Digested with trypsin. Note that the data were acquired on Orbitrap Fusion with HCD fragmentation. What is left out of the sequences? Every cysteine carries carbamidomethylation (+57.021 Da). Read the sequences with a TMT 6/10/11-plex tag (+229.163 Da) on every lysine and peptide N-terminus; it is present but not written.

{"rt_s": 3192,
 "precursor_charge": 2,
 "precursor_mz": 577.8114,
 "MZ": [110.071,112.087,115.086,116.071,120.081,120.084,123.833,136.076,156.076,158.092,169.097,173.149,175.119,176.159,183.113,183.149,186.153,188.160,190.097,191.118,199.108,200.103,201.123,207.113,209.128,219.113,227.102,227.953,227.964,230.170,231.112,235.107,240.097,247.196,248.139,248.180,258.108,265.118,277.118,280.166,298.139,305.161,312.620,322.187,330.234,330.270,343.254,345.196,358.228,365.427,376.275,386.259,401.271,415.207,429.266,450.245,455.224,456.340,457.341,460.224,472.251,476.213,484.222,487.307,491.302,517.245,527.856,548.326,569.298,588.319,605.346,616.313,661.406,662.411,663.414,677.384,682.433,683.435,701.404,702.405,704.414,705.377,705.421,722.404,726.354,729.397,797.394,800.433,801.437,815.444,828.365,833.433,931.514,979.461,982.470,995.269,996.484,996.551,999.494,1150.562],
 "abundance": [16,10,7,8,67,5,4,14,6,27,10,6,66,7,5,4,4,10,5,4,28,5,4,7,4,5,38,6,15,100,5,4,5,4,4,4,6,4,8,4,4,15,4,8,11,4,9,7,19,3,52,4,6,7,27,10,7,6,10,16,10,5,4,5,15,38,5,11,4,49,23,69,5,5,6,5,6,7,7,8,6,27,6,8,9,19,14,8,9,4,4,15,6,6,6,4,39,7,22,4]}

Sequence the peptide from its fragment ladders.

Precursor m/z = 577.8114, charge = 2+, neutral mass = 1153.608 Da.

y ions read from the C-terminal end; the starting point is water plus a proton (19.018):
y1 175.119: +156.101 = R
y2 322.187: +147.068 = F
y3 450.245: +128.058 = Q
y5 726.354: +276.109 = perhaps E + F (order unknown)
y6 797.394: +71.040 = A
Step from the final y ion to the whole peptide (MH+): 357.22 = Q with the terminal +229.16

b series | from N-terminus | start H+ (1.007):
b1 358.228: +357.221 = Q with the terminal +229.16
b2 429.266: +71.038 = A
b4 705.377: +276.111 = perhaps E + F (order unknown)
b5 833.433: +128.056 = Q
Delta (MH+ - H2O - last b): 303.17 = perhaps F + R (order unknown)

That gives QA[276.111 Da]QFR; these steps do not settle the rest.

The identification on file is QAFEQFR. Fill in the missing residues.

- FE: calculated 276.111, observed 276.111
The whole peptide comes to 1153.608 Da, against 1153.608 measured.

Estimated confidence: near certain
Peak annotations: {"y1": 175.119, "y2": 322.187, "y3": 450.245, "y5": 726.354, "y6": 797.394, "b1": 358.228, "b2": 429.266, "b4": 705.377, "b5": 833.433, "y1-NH3": 158.092, "y2-NH3": 305.161, "a1": 330.234, "a2": 401.271, "a4": 677.384, "p-NH3^2": 569.298, "AFEQ internal": 476.213, "Imm-R-NH3": 112.087, "Imm-F": 120.081, "intact tag": 230.170}